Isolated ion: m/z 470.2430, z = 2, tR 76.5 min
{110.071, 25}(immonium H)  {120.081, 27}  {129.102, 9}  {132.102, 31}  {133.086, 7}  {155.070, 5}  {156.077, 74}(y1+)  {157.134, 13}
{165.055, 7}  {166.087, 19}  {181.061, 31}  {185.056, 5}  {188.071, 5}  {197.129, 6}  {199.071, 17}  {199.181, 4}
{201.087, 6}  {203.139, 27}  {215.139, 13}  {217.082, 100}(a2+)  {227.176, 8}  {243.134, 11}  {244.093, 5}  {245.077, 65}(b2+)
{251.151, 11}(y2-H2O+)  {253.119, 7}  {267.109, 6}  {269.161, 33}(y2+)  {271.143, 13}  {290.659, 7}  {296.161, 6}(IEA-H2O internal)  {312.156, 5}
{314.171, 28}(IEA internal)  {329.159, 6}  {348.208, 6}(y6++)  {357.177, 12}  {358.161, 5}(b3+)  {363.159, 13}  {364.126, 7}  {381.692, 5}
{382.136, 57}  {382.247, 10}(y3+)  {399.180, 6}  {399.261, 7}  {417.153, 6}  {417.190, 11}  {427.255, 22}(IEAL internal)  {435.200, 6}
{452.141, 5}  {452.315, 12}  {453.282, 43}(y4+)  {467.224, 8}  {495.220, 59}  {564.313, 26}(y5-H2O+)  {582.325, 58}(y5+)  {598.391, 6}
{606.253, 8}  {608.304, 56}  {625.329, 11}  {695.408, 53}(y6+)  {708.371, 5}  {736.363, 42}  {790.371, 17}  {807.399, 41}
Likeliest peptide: DEIEALIH
Confidence in the match: 0.99
Precursor mass error: +0.6 ppm
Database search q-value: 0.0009
From protein: Unconventional myosin-X (MYO10, Q9HD67)
Location: 1689-1696

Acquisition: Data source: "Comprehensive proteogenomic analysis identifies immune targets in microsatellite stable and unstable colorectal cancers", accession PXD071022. The sample was prepared from Homo sapiens. Experimental condition: material: primary tumor tissue (large intestine); clinical group: colorectal adenocarcinoma; extract: HLA class I peptides (W6/32 immunoprecipitation). Keep in mind that nobody digested this sample with a protease before measuring it. Spectrometer: Orbitrap Ascend.